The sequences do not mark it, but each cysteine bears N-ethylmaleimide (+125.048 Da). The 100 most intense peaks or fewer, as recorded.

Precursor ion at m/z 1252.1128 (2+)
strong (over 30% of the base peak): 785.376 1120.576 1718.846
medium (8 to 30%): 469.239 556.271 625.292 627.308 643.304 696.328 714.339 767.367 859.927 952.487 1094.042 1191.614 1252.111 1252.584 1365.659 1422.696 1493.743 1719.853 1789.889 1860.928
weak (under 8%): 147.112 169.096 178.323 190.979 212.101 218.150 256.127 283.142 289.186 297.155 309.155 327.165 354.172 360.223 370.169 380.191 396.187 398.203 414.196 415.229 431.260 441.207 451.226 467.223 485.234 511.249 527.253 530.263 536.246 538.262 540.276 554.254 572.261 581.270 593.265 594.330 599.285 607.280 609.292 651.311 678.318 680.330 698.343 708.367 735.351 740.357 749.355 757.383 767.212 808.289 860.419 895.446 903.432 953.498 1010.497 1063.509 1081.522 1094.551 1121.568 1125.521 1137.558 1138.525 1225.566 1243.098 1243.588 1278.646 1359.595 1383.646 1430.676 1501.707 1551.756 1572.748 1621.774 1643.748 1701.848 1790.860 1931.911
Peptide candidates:
1. ASASPASAAAPQAGSSAPAPFNYAAAAK, 99%
PTMs: none
Chemical formula: C109H167N31O37
Monoisotopic mass: 2502.2139 Da
Share of listed intensity explained: 77%
Bond coverage: 20 of 27
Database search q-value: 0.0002
What each peak is: y18 1718.846, y11 1120.576, b10 785.376, b10-18 767.367, y9 952.487, y24^2 1094.042, prec^2 1252.111, b9 714.339, y15 1422.696, b9-18 696.328, y19 1789.889, y18 13C 1719.853, internal PASAAA 469.239, y18^2 859.927, y20 1860.928, y16 1493.743, b8-18 625.292, y12 1191.614, b8 643.304, y13 1278.646, y4 360.223, b17 1383.646, internal PASAA 398.203, b6 485.234, y7 708.367, y5 431.260, b13 1081.522, b7-18 554.254, y3 289.186, y25^2 1137.558, internal ASP 256.127, prec-18^2 1243.098, b7 572.261, y24^2 13C 1094.551, internal ASPA 327.165, b6-18 467.223, b5-18 396.187, y19^2 895.446, b13-18 1063.509, b5 414.196, a10 757.383, y2 218.150, b15 1225.566, internal PQAGS 441.207, internal APQ 297.155, y1 147.112, y9 13C 953.498, b3-18 212.101, b12 1010.497, internal PA 169.096

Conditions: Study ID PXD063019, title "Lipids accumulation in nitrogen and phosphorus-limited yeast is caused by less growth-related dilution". Species listed for the study: Yarrowia lipolytica and Rhodotorula toruloides. Sample conditions: strain: IFO0880; material: cells; method: label-free data-dependent acquisition, Orbitrap Fusion Lumos. The sample was digested using trypsin. Which fragmentation method? HCD.